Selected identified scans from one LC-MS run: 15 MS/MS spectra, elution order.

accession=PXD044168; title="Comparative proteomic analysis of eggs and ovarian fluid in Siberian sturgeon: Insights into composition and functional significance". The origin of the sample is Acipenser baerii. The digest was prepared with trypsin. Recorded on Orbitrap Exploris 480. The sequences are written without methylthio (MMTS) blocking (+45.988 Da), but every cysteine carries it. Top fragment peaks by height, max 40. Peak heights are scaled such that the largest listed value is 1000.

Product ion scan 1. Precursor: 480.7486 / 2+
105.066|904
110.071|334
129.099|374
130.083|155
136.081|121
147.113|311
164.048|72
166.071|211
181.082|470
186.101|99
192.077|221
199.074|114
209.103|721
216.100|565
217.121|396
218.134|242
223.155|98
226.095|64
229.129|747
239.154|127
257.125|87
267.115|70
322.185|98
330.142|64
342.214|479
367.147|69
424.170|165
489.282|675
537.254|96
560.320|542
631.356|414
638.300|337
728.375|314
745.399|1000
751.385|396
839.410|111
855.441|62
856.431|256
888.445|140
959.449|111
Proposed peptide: AHITLGCAK at M+1
Estimated probability: 90%
Modified residues: only the fixed ones; Calculated mass: 958.4728 Da; Cleavages seen: 7 of 8; Neutral mass: 959.483 Da (M+1 peak); Residues whose order the peaks leave open: C7-A8
Assignments:
105.066|904 = ?
110.071|334 = immonium H
129.099|374 = ?
130.083|155 = ?
136.081|121 = ?
147.113|311 = y1
164.048|72 = ?
166.071|211 = ?
181.082|470 = ?
186.101|99 = ?
192.077|221 = ?
199.074|114 = ?
209.103|721 = b2
216.100|565 = ?
217.121|396 = ?
218.134|242 = ?
223.155|98 = ?
226.095|64 = ?
229.129|747 = ?
239.154|127 = ?
257.125|87 = ?
267.115|70 = ?
322.185|98 = b3
330.142|64 = ?
342.214|479 = ?
367.147|69 = y3
424.170|165 = y4
489.282|675 = ?
537.254|96 = y5
560.320|542 = ?
631.356|414 = ?
638.300|337 = y6
728.375|314 = ?
745.399|1000 = ?
751.385|396 = y7
839.410|111 = ?
855.441|62 = ?
856.431|256 = ?
888.445|140 = y8
959.449|111 = ?

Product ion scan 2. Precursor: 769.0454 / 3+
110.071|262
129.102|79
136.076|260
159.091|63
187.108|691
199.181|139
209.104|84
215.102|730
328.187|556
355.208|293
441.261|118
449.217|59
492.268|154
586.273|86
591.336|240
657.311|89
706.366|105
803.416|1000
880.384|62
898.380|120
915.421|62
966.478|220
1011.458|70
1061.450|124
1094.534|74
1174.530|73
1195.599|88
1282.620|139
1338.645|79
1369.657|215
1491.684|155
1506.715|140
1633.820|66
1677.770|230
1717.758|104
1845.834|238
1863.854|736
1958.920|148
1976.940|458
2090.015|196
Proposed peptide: DVIIWGNHSSTQYPDVHHAK at M+1
Estimated probability: 99%
Modified residues: none; Calculated mass: 2303.1083 Da; Cleavages seen: 15 of 19; Neutral mass: 2304.114 Da (M+1 peak); Residues whose order the peaks leave open: D1-V2, G6-N7, H18-K20
Assignments:
110.071|262 = immonium H
129.102|79 = y1-H2O
136.076|260 = immonium Y
159.091|63 = immonium W
187.108|691 = a2
199.181|139 = ?
209.104|84 = internal HA
215.102|730 = b2
328.187|556 = b3
355.208|293 = y3
441.261|118 = ?
449.217|59 = internal PDVH
492.268|154 = y4
586.273|86 = internal PDVHH
591.336|240 = y5
657.311|89 = internal PDVHHA
706.366|105 = y6
803.416|1000 = y7
880.384|62 = ?
898.380|120 = ?
915.421|62 = ?
966.478|220 = y8
1011.458|70 = ?
1061.450|124 = ?
1094.534|74 = y9
1174.530|73 = ?
1195.599|88 = y10
1282.620|139 = y11
1338.645|79 = b12
1369.657|215 = y12
1491.684|155 = ?
1506.715|140 = y13
1633.820|66 = ?
1677.770|230 = y15
1717.758|104 = ?
1845.834|238 = y16-H2O
1863.854|736 = y16
1958.920|148 = y17-H2O
1976.940|458 = y17
2090.015|196 = y18

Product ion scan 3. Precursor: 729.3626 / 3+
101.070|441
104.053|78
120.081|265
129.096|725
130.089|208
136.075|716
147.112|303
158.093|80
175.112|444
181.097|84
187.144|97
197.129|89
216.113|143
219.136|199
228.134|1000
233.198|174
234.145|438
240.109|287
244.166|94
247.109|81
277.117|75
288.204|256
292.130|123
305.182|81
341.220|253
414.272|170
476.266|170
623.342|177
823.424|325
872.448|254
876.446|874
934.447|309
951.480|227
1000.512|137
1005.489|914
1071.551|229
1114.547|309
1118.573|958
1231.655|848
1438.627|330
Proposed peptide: KATIENSQQAYQEAFEISK at M+1
Estimated probability: 99%
Modified residues: none; Calculated mass: 2184.0699 Da; Cleavages seen: 10 of 18; Neutral mass: 2185.066 Da (M+1 peak); Residues whose order the peaks leave open: K1-I4, E5-Q8, E13-A14, E16-I17
Assignments:
101.070|441 = immonium Q
104.053|78 = ?
120.081|265 = immonium F
129.096|725 = ?
130.089|208 = ?
136.075|716 = immonium Y
147.112|303 = y1
158.093|80 = ?
175.112|444 = ?
181.097|84 = ?
187.144|97 = ?
197.129|89 = ?
216.113|143 = ?
219.136|199 = ?
228.134|1000 = ?
233.198|174 = ?
234.145|438 = y2
240.109|287 = ?
244.166|94 = ?
247.109|81 = ?
277.117|75 = ?
288.204|256 = ?
292.130|123 = ?
305.182|81 = ?
341.220|253 = ?
414.272|170 = b4
476.266|170 = y4
623.342|177 = y5
823.424|325 = y7
872.448|254 = b8
876.446|874 = ?
934.447|309 = y8-NH3
951.480|227 = y8
1000.512|137 = b9
1005.489|914 = ?
1071.551|229 = b10
1114.547|309 = y9
1118.573|958 = ?
1231.655|848 = ?
1438.627|330 = ?

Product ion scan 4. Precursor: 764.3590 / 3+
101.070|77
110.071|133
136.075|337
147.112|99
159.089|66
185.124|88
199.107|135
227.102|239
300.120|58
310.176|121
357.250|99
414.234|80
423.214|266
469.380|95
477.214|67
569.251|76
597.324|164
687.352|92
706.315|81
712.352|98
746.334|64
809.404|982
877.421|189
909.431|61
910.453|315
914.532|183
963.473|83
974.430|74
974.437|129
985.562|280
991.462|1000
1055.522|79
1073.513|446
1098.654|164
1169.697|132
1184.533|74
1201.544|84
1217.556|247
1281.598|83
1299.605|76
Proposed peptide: WVHPEIDNPEYTPDSSIYK at M+1
Estimated probability: 99%
Modified residues: none; Calculated mass: 2289.0590 Da; Cleavages seen: 10 of 18; Neutral mass: 2290.055 Da (M+1 peak); Residues whose order the peaks leave open: W1-H3, P4-D7, P9-E10, S15-I17
Assignments:
101.070|77 = ?
110.071|133 = immonium H
136.075|337 = immonium Y
147.112|99 = y1
159.089|66 = immonium W
185.124|88 = ?
199.107|135 = internal TP
227.102|239 = internal PE
300.120|58 = internal PDS
310.176|121 = y2
357.250|99 = ?
414.234|80 = ?
423.214|266 = b3
469.380|95 = ?
477.214|67 = ?
569.251|76 = ?
597.324|164 = y5
687.352|92 = ?
706.315|81 = ?
712.352|98 = y6
746.334|64 = ?
809.404|982 = y7
877.421|189 = b7
909.431|61 = ?
910.453|315 = y8
914.532|183 = ?
963.473|83 = a8
974.430|74 = ?
974.437|129 = b8-NH3
985.562|280 = ?
991.462|1000 = b8
1055.522|79 = ?
1073.513|446 = y9
1098.654|164 = ?
1169.697|132 = ?
1184.533|74 = ?
1201.544|84 = ?
1217.556|247 = b10
1281.598|83 = y11-H2O
1299.605|76 = y11

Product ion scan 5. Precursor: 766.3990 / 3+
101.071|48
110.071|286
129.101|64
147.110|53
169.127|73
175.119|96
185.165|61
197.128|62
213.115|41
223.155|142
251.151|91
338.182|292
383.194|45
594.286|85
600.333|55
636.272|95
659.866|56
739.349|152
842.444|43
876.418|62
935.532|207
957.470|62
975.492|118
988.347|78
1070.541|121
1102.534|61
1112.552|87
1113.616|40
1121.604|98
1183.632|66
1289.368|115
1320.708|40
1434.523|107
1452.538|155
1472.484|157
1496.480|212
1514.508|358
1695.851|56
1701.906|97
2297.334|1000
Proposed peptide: HIDIDPANVHILDGNAPDLQK at M+2
Estimated probability: 99%
Modified residues: none; Calculated mass: 2294.1655 Da; Cleavages seen: 10 of 20; Neutral mass: 2296.175 Da (M+2 peak); Residues whose order the peaks leave open: H1-I2, D3-D5, P6-N8, G14-A16, P17-Q20
Assignments:
101.071|48 = immonium Q
110.071|286 = immonium H
129.101|64 = ?
147.110|53 = y1
169.127|73 = ?
175.119|96 = ?
185.165|61 = ?
197.128|62 = ?
213.115|41 = ?
223.155|142 = a2
251.151|91 = b2
338.182|292 = a3
383.194|45 = ?
594.286|85 = b5
600.333|55 = y5
636.272|95 = ?
659.866|56 = ?
739.349|152 = ?
842.444|43 = y8
876.418|62 = b8
935.532|207 = ?
957.470|62 = y9
975.492|118 = b9
988.347|78 = ?
1070.541|121 = y10
1102.534|61 = ?
1112.552|87 = b10
1113.616|40 = ?
1121.604|98 = ?
1183.632|66 = y11
1289.368|115 = ?
1320.708|40 = y12
1434.523|107 = ?
1452.538|155 = ?
1472.484|157 = ?
1496.480|212 = ?
1514.508|358 = ?
1695.851|56 = b16
1701.906|97 = y16
2297.334|1000 = ?

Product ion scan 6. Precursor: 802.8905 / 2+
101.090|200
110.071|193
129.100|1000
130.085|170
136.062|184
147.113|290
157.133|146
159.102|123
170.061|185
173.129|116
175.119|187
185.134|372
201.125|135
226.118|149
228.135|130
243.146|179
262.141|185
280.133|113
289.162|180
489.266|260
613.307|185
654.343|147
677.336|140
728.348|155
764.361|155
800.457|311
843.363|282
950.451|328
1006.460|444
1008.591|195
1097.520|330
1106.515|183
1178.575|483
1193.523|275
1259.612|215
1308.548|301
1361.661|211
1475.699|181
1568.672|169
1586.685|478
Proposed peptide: KNTYFCPTINLDK at M+2
Estimated probability: 85%
Also possible: anything else [15%]
Modified residues: only the fixed ones; Calculated mass: 1601.7582 Da; Cleavages seen: 5 of 12; Neutral mass: 1603.766 Da (M+2 peak); Residues whose order the peaks leave open: K1-N2, T3-C6, P7-I9, N10-L11
Assignments:
101.090|200 = ?
110.071|193 = ?
129.100|1000 = ?
130.085|170 = y1-NH3
136.062|184 = ?
147.113|290 = y1
157.133|146 = ?
159.102|123 = ?
170.061|185 = ?
173.129|116 = ?
175.119|187 = ?
185.134|372 = ?
201.125|135 = ?
226.118|149 = b2-NH3
228.135|130 = ?
243.146|179 = b2
262.141|185 = y2
280.133|113 = ?
289.162|180 = ?
489.266|260 = y4
613.307|185 = ?
654.343|147 = ?
677.336|140 = ?
728.348|155 = ?
764.361|155 = ?
800.457|311 = y7
843.363|282 = ?
950.451|328 = ?
1006.460|444 = ?
1008.591|195 = ?
1097.520|330 = ?
1106.515|183 = ?
1178.575|483 = ?
1193.523|275 = ?
1259.612|215 = ?
1308.548|301 = ?
1361.661|211 = ?
1475.699|181 = ?
1568.672|169 = ?
1586.685|478 = ?

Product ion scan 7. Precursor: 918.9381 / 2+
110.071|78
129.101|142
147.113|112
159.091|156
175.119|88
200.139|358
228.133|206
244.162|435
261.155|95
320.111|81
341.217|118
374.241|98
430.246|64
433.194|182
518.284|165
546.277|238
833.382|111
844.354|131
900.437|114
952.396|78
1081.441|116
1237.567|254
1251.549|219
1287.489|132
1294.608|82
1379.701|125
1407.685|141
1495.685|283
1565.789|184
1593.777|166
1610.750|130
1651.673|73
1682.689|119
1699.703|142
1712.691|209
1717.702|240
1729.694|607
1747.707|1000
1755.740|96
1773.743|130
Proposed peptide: NILGSVGIEADDQCLNK at M+2
Estimated probability: 99%
Modified residues: only the fixed ones; Calculated mass: 1833.8601 Da; Cleavages seen: 8 of 16; Neutral mass: 1835.862 Da (M+2 peak); Residues whose order the peaks leave open: N1-I2, G4-V6, G7-I8, A10-C14
Assignments:
110.071|78 = ?
129.101|142 = y1-H2O
147.113|112 = y1
159.091|156 = ?
175.119|88 = ?
200.139|358 = a2
228.133|206 = b2
244.162|435 = ?
261.155|95 = y2
320.111|81 = ?
341.217|118 = b3
374.241|98 = y3
430.246|64 = ?
433.194|182 = ?
518.284|165 = ?
546.277|238 = ?
833.382|111 = ?
844.354|131 = ?
900.437|114 = ?
952.396|78 = y8
1081.441|116 = y9
1237.567|254 = ?
1251.549|219 = y11
1287.489|132 = ?
1294.608|82 = b13-H2O
1379.701|125 = ?
1407.685|141 = ?
1495.685|283 = ?
1565.789|184 = ?
1593.777|166 = ?
1610.750|130 = ?
1651.673|73 = ?
1682.689|119 = ?
1699.703|142 = ?
1712.691|209 = ?
1717.702|240 = ?
1729.694|607 = ?
1747.707|1000 = ?
1755.740|96 = ?
1773.743|130 = ?

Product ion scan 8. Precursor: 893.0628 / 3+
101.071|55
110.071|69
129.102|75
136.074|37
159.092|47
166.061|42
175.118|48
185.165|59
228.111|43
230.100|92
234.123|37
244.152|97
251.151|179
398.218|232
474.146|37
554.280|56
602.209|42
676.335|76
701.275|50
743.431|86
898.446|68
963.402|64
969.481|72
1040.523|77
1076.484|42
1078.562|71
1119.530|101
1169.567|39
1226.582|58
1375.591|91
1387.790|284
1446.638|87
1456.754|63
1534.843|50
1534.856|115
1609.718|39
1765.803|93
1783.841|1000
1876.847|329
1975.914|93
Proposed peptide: NDEDQVVPGLYACGEAASASVHGANR at M+1
Estimated probability: 99%
Modified residues: only the fixed ones; Calculated mass: 2675.1704 Da; Cleavages seen: 13 of 25; Neutral mass: 2676.167 Da (M+1 peak); Residues whose order the peaks leave open: N1-D4, P8-Y11, S18-V21, H22-N25
Assignments:
101.071|55 = immonium Q
110.071|69 = immonium H
129.102|75 = ?
136.074|37 = immonium Y
159.092|47 = ?
166.061|42 = ?
175.118|48 = y1
185.165|59 = ?
228.111|43 = ?
230.100|92 = ?
234.123|37 = ?
244.152|97 = ?
251.151|179 = ?
398.218|232 = ?
474.146|37 = b4
554.280|56 = y5
602.209|42 = b5
676.335|76 = ?
701.275|50 = b6
743.431|86 = ?
898.446|68 = y9
963.402|64 = ?
969.481|72 = y10
1040.523|77 = y11
1076.484|42 = ?
1078.562|71 = ?
1119.530|101 = ?
1169.567|39 = y12
1226.582|58 = y13
1375.591|91 = y14
1387.790|284 = ?
1446.638|87 = y15
1456.754|63 = ?
1534.843|50 = ?
1534.856|115 = ?
1609.718|39 = ?
1765.803|93 = ?
1783.841|1000 = ?
1876.847|329 = y19
1975.914|93 = y20

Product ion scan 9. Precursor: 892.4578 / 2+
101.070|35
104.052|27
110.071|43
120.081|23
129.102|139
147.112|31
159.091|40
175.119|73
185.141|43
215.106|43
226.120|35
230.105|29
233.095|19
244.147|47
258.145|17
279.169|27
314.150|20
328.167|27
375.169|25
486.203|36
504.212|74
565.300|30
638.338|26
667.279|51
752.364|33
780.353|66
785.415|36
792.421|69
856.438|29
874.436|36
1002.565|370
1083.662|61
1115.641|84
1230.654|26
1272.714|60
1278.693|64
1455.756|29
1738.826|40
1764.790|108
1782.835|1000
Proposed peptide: MDKEYLPIGGLAEFAK at M+2
Estimated probability: 90%
Modified residues: none; Calculated mass: 1780.9070 Da; Cleavages seen: 7 of 15; Neutral mass: 1782.901 Da (M+2 peak); Residues whose order the peaks leave open: M1-K3, P7-I8, G9-L11, A12-A15
Assignments:
101.070|35 = ?
104.052|27 = immonium M
110.071|43 = ?
120.081|23 = immonium F
129.102|139 = y1-H2O
147.112|31 = y1
159.091|40 = ?
175.119|73 = ?
185.141|43 = ?
215.106|43 = ?
226.120|35 = ?
230.105|29 = ?
233.095|19 = ?
244.147|47 = ?
258.145|17 = ?
279.169|27 = ?
314.150|20 = ?
328.167|27 = ?
375.169|25 = b3
486.203|36 = b4-H2O
504.212|74 = b4
565.300|30 = y5
638.338|26 = ?
667.279|51 = b5
752.364|33 = a6
780.353|66 = b6
785.415|36 = ?
792.421|69 = y8
856.438|29 = ?
874.436|36 = ?
1002.565|370 = y10
1083.662|61 = ?
1115.641|84 = y11
1230.654|26 = ?
1272.714|60 = ?
1278.693|64 = y12
1455.756|29 = ?
1738.826|40 = ?
1764.790|108 = ?
1782.835|1000 = ?

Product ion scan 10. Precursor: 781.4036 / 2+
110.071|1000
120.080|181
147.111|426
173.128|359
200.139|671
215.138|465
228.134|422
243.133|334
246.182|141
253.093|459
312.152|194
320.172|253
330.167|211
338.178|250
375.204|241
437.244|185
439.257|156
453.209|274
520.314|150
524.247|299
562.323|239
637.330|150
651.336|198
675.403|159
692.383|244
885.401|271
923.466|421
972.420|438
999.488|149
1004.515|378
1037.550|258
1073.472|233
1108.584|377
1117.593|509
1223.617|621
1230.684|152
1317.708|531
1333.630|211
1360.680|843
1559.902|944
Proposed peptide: SLHDALCVLSQTVK at M+2
Estimated probability: 99%
Modified residues: only the fixed ones; Calculated mass: 1558.7847 Da; Cleavages seen: 8 of 13; Neutral mass: 1560.793 Da (M+2 peak); Residues whose order the peaks leave open: S1-H3, C7-V8, S10-T12
Assignments:
110.071|1000 = immonium H
120.080|181 = ?
147.111|426 = y1
173.128|359 = a2
200.139|671 = ?
215.138|465 = ?
228.134|422 = ?
243.133|334 = ?
246.182|141 = y2
253.093|459 = ?
312.152|194 = ?
320.172|253 = b3-H2O
330.167|211 = ?
338.178|250 = b3
375.204|241 = ?
437.244|185 = ?
439.257|156 = ?
453.209|274 = b4
520.314|150 = ?
524.247|299 = b5
562.323|239 = y5
637.330|150 = b6
651.336|198 = ?
675.403|159 = y6
692.383|244 = ?
885.401|271 = b8
923.466|421 = y8
972.420|438 = ?
999.488|149 = ?
1004.515|378 = ?
1037.550|258 = ?
1073.472|233 = ?
1108.584|377 = ?
1117.593|509 = ?
1223.617|621 = ?
1230.684|152 = ?
1317.708|531 = ?
1333.630|211 = ?
1360.680|843 = ?
1559.902|944 = ?

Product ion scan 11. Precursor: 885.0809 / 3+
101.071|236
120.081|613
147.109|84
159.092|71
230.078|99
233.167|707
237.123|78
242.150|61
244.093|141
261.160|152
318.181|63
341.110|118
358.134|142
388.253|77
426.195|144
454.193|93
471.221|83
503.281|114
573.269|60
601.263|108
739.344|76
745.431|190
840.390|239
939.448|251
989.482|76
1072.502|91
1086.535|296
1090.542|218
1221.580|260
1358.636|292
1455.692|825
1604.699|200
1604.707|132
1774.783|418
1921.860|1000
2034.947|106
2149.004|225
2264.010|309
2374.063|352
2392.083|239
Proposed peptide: FIQDNIFGLCPHMTEDNKDQIK at M+1
Estimated probability: 98%
Modified residues: only the fixed ones; Calculated mass: 2651.2182 Da; Cleavages seen: 15 of 21; Neutral mass: 2652.221 Da (M+1 peak); Residues whose order the peaks leave open: F1-I2, G8-L9, E15-D16, N17-K18, Q20-K22
Assignments:
101.071|236 = immonium Q
120.081|613 = immonium F
147.109|84 = ?
159.092|71 = ?
230.078|99 = internal DN
233.167|707 = a2
237.123|78 = ?
242.150|61 = internal IQ
244.093|141 = internal QD
261.160|152 = b2
318.181|63 = internal IFG
341.110|118 = ?
358.134|142 = internal QDN
388.253|77 = y3
426.195|144 = ?
454.193|93 = ?
471.221|83 = internal IQDN
503.281|114 = y4
573.269|60 = ?
601.263|108 = b5-NH3
739.344|76 = ?
745.431|190 = y6
840.390|239 = ?
939.448|251 = ?
989.482|76 = y8
1072.502|91 = ?
1086.535|296 = ?
1090.542|218 = y9
1221.580|260 = y10
1358.636|292 = y11
1455.692|825 = y12
1604.699|200 = y13
1604.707|132 = ?
1774.783|418 = y15
1921.860|1000 = y16
2034.947|106 = y17
2149.004|225 = y18
2264.010|309 = y19
2374.063|352 = y20-H2O
2392.083|239 = y20

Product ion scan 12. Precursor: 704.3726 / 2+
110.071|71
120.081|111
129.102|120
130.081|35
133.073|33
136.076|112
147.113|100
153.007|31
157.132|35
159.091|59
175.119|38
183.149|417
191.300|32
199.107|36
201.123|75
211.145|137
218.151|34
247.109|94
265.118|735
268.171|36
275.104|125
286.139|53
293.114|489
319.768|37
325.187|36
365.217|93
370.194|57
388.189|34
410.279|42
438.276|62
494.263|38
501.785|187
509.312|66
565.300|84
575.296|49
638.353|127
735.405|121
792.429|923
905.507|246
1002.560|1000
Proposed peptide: EYLPIGGLAEFAK
Estimated probability: 90%
Modified residues: none; Calculated mass: 1406.7446 Da; Cleavages seen: 10 of 12; Neutral mass: 1406.731 Da; Residues whose order the peaks leave open: E1-Y2, G7-L8
Assignments:
110.071|71 = ?
120.081|111 = immonium F
129.102|120 = y1-H2O
130.081|35 = ?
133.073|33 = ?
136.076|112 = immonium Y
147.113|100 = y1
153.007|31 = ?
157.132|35 = ?
159.091|59 = ?
175.119|38 = ?
183.149|417 = internal LP-CO
191.300|32 = ?
199.107|36 = ?
201.123|75 = y2-NH3
211.145|137 = internal LP
218.151|34 = y2
247.109|94 = ?
265.118|735 = a2
268.171|36 = ?
275.104|125 = b2-H2O
286.139|53 = ?
293.114|489 = b2
319.768|37 = ?
325.187|36 = internal PIGG
365.217|93 = y3
370.194|57 = ?
388.189|34 = b3-H2O
410.279|42 = ?
438.276|62 = ?
494.263|38 = y4
501.785|187 = y10 2+
509.312|66 = internal PIGGLA
565.300|84 = y5
575.296|49 = ?
638.353|127 = ?
735.405|121 = y7
792.429|923 = y8
905.507|246 = y9
1002.560|1000 = y10

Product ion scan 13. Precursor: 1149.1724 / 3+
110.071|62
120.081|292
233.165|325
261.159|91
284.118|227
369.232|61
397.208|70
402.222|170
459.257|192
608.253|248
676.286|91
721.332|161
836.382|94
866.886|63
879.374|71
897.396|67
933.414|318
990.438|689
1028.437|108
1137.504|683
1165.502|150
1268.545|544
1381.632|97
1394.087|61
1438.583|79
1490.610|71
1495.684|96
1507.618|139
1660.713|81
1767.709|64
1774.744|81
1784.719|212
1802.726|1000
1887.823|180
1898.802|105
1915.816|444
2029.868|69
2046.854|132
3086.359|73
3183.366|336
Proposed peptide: LFPGELNQEEMHGESSYNIMFGPDICGPGTK at M+2
Estimated probability: 85%
Also possible: anything else [15%]
Modified residues: only the fixed ones; Calculated mass: 3442.4978 Da; Cleavages seen: 12 of 30; Neutral mass: 3444.495 Da (M+2 peak); Residues whose order the peaks leave open: L1-F2, G4-L6, N7-Y17, P23-D24, G27-K31
Assignments:
110.071|62 = immonium H
120.081|292 = immonium F
233.165|325 = a2
261.159|91 = b2
284.118|227 = ?
369.232|61 = ?
397.208|70 = internal PGEL
402.222|170 = ?
459.257|192 = y5
608.253|248 = y6
676.286|91 = ?
721.332|161 = y7
836.382|94 = ?
866.886|63 = ?
879.374|71 = ?
897.396|67 = ?
933.414|318 = y9
990.438|689 = y10
1028.437|108 = ?
1137.504|683 = y11
1165.502|150 = ?
1268.545|544 = y12
1381.632|97 = y13
1394.087|61 = y25 2+
1438.583|79 = ?
1490.610|71 = ?
1495.684|96 = y14
1507.618|139 = ?
1660.713|81 = ?
1767.709|64 = ?
1774.744|81 = ?
1784.719|212 = ?
1802.726|1000 = ?
1887.823|180 = ?
1898.802|105 = ?
1915.816|444 = ?
2029.868|69 = ?
2046.854|132 = ?
3086.359|73 = y28
3183.366|336 = y29

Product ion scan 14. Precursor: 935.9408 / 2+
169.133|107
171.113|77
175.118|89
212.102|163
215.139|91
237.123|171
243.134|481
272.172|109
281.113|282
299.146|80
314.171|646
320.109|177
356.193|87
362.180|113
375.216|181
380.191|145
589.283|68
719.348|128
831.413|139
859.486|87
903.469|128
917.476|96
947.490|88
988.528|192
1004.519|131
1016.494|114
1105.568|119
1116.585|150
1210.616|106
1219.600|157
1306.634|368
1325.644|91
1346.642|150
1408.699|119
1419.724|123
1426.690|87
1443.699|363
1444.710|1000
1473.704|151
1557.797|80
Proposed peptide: AVCMLSNTTAIAEAWSR at M+1
Estimated probability: 99%
Modified residues: only the fixed ones; Calculated mass: 1868.8583 Da; Cleavages seen: 10 of 16; Neutral mass: 1869.867 Da (M+1 peak); Residues whose order the peaks leave open: A1-V2, A10-I11, A12-S16
Assignments:
169.133|107 = ?
171.113|77 = b2
175.118|89 = y1
212.102|163 = ?
215.139|91 = ?
237.123|171 = ?
243.134|481 = ?
272.172|109 = ?
281.113|282 = ?
299.146|80 = ?
314.171|646 = internal IAE
320.109|177 = b3
356.193|87 = ?
362.180|113 = ?
375.216|181 = ?
380.191|145 = ?
589.283|68 = ?
719.348|128 = y6
831.413|139 = ?
859.486|87 = ?
903.469|128 = y8
917.476|96 = ?
947.490|88 = ?
988.528|192 = ?
1004.519|131 = y9
1016.494|114 = ?
1105.568|119 = y10
1116.585|150 = ?
1210.616|106 = ?
1219.600|157 = y11
1306.634|368 = y12
1325.644|91 = ?
1346.642|150 = ?
1408.699|119 = ?
1419.724|123 = y13
1426.690|87 = ?
1443.699|363 = ?
1444.710|1000 = ?
1473.704|151 = ?
1557.797|80 = ?

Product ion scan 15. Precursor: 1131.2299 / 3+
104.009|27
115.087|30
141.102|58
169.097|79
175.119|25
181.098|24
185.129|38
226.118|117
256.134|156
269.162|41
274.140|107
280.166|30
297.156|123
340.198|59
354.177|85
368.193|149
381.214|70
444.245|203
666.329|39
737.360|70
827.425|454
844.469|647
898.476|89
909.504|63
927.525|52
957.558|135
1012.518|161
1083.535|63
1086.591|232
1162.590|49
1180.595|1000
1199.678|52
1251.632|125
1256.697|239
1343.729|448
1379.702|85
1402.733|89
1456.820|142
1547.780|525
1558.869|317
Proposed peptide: ALASVDIGSLICNVGAGGGAAPAGAAPAGGAPAGSAPAEK at M+1
Estimated probability: 85%
Also possible: anything else [15%]
Modified residues: only the fixed ones; Calculated mass: 3389.6708 Da; Cleavages seen: 12 of 39; Neutral mass: 3390.668 Da (M+1 peak); Residues whose order the peaks leave open: A1-L2, A3-L10, I11-V14, G15-A21, P22-A23, G24-A25, P32-A36, P37-K40
Assignments:
104.009|27 = ?
115.087|30 = ?
141.102|58 = internal AP-CO
169.097|79 = internal AP
175.119|25 = ?
181.098|24 = ?
185.129|38 = b2
226.118|117 = internal PAG
256.134|156 = ?
269.162|41 = ?
274.140|107 = ?
280.166|30 = ?
297.156|123 = internal GAAP
340.198|59 = ?
354.177|85 = internal PAGGA
368.193|149 = internal PAGAA
381.214|70 = ?
444.245|203 = y4
666.329|39 = ?
737.360|70 = ?
827.425|454 = y9
844.469|647 = ?
898.476|89 = y10
909.504|63 = b10-H2O
927.525|52 = b10
957.558|135 = ?
1012.518|161 = y12
1083.535|63 = y13
1086.591|232 = ?
1162.590|49 = y14-H2O
1180.595|1000 = y14
1199.678|52 = ?
1251.632|125 = y15
1256.697|239 = ?
1343.729|448 = ?
1379.702|85 = y17
1402.733|89 = b14
1456.820|142 = ?
1547.780|525 = y19
1558.869|317 = ?